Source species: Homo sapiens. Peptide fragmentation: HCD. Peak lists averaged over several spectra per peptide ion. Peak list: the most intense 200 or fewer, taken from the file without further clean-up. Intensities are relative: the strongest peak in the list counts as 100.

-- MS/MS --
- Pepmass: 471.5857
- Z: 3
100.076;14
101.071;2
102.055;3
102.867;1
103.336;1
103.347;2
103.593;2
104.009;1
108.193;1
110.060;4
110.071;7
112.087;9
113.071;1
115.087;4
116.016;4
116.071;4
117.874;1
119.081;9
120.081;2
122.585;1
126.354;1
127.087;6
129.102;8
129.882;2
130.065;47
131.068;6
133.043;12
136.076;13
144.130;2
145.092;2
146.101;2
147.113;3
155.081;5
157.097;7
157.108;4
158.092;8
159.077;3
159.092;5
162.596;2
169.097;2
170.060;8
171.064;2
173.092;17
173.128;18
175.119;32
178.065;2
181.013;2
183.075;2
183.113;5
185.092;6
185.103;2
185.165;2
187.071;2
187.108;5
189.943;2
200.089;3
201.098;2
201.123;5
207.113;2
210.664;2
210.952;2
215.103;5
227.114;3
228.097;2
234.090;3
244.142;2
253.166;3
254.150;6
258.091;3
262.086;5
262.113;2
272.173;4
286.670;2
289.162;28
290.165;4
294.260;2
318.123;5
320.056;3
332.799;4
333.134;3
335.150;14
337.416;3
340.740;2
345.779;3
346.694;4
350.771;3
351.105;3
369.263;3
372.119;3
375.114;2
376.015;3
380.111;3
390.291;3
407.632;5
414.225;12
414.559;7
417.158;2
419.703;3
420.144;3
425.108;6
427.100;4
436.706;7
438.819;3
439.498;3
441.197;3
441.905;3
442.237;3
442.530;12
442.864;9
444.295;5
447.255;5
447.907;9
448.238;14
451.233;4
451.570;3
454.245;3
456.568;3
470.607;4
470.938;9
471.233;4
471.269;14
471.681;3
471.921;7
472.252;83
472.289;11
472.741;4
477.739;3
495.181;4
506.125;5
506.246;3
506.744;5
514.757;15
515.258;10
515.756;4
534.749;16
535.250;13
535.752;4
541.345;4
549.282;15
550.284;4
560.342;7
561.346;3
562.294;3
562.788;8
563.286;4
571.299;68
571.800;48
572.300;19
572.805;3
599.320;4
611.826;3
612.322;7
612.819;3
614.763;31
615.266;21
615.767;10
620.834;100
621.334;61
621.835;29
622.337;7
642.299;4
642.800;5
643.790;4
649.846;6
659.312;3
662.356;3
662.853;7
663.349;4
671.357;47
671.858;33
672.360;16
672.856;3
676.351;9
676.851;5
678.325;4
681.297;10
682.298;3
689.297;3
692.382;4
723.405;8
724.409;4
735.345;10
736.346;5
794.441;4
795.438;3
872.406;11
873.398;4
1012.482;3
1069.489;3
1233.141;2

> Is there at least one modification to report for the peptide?
Yes - carbamidomethylation on C11.

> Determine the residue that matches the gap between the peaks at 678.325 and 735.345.
A gap of 57.020 fits glycine (G), residue mass 57.021.

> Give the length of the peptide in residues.
It contains 12 residues.

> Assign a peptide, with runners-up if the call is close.
ATVIRHGETLC(+57.02)R [0.99]

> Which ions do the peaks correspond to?
imm(E): 102.06
imm(H): 110.07
imm(R-NH3): 112.09
imm(C(cam)): 133.04
b2-H2O: 155.08
y1-H2O: 157.11
y1-NH3: 158.09
int(GE-CO): 159.08
b2: 173.09
int(TV-CO): 173.13
y1: 175.12
int(TV-H2O): 183.11
int(GE): 187.07
int(TV): 201.12
b3-H2O: 254.15
y2-NH3: 318.12
y2: 335.15
int(VIR): 369.26
y10+++: 414.23
y10+++ isotope: 414.56
y7++: 436.71
y11+++: 447.91
y3: 448.24
y8-NH3++: 506.25
y8++: 514.76
y8++ isotope: 515.26
y8++ 2nd isotope: 515.76
b5: 541.35
y4: 549.28
y4 isotope: 550.28
y9-H2O++: 562.29
y9-NH3++: 562.79
y9-NH3++ isotope: 563.29
y9++: 571.30
y9++ isotope: 571.80
y9++ 2nd isotope: 572.30
y9++ 3rd isotope: 572.81
y10-H2O++: 611.83
y10-NH3++: 612.32
y10-NH3++ isotope: 612.82
y10++: 620.83
y10++ isotope: 621.33
y10++ 2nd isotope: 621.84
y10++ 3rd isotope: 622.34
y11-H2O++: 662.36
y11++: 671.36
y11++ isotope: 671.86
y11++ 2nd isotope: 672.36
y11++ 3rd isotope: 672.86
y5: 678.33
y6: 735.35
y6 isotope: 736.35
y7: 872.41
y7 isotope: 873.40